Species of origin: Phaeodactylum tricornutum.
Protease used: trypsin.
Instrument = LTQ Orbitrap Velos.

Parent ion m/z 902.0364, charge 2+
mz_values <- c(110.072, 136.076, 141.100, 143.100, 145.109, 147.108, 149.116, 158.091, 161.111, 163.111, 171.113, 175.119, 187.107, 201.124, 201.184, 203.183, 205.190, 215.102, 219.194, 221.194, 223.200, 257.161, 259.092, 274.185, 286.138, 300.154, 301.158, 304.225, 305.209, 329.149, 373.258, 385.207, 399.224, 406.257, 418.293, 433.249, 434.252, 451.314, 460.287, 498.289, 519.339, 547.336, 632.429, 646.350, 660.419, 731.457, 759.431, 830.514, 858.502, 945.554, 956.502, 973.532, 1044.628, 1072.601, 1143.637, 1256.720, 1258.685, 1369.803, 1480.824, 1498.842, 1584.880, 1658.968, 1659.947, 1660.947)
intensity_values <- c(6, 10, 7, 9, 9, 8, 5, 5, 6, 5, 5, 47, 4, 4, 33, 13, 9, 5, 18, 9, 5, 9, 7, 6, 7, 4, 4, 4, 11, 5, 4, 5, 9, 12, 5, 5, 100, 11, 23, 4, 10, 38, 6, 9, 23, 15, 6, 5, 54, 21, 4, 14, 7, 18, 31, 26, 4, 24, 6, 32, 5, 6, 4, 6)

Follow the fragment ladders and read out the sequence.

The neutral mass of the precursor (m/z 902.0364, 2+) is 1802.058 Da.

y ladder from the C-terminus, baseline water + proton = 19.018:
y1 175.119: +156.101 = R
y2 274.185: +99.066 = V
y3 373.258: +99.073 = V
y4 460.287: +87.029 = S
y? 646.350: +186.063 = a gap that fits W, or A + D, or E + G (order open)
y? 759.431: +113.081 = L/I
y? 858.502: +99.071 = V
y? 973.532: +115.030 = D
y? 1072.601: +99.069 = V
y? 1143.637: +71.036 = A
y? 1256.720: +113.083 = L/I
y? 1369.803: +113.083 = L/I
From the last y ion to the intact peptide (MH+): 433.26 = E with the terminal +304.21

b series (read from the N-terminus; start 1.007, a proton):
b1 434.252: +433.245 = E with the terminal +304.21
b2 547.336: +113.084 = L/I
b3 660.419: +113.083 = L/I
b4 731.457: +71.038 = A
b5 830.514: +99.057 = V
b6 945.554: +115.040 = D
b7 1044.628: +99.074 = V

What the steps support is [iTRAQ8plex]-ELLAVDVL<186.063>SVVR; they leave the rest open. I and L are not distinguished.

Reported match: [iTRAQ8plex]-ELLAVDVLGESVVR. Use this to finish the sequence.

GE accounts for the 186.063 gap (calc. 186.064).
The peptide's calculated mass is 1802.046 Da.

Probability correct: 99%
Peaks accounted for: b1 at 434.252; y8 at 858.502; y1 at 175.119; b2 at 547.336; y11 at 1143.637; y12 at 1256.720; y13 at 1369.803; y4 at 460.287; b3 at 660.419; b6 at 945.554; y10 at 1072.601; b4 at 731.457; y9 at 973.532; a1 at 406.257; a2 at 519.339; y6 at 646.350; internal LAVD at 399.224; y2-NH3 at 257.161; internal AVD at 286.138; b7 at 1044.628; y7 at 759.431; a3 at 632.429; y2 at 274.185; internal AVDV at 385.207; b5 at 830.514; internal VD at 215.102; internal AV at 171.113; y1-NH3 at 158.091; y3 at 373.258; internal LGE at 300.154; y9-NH3 at 956.502; internal SV at 187.107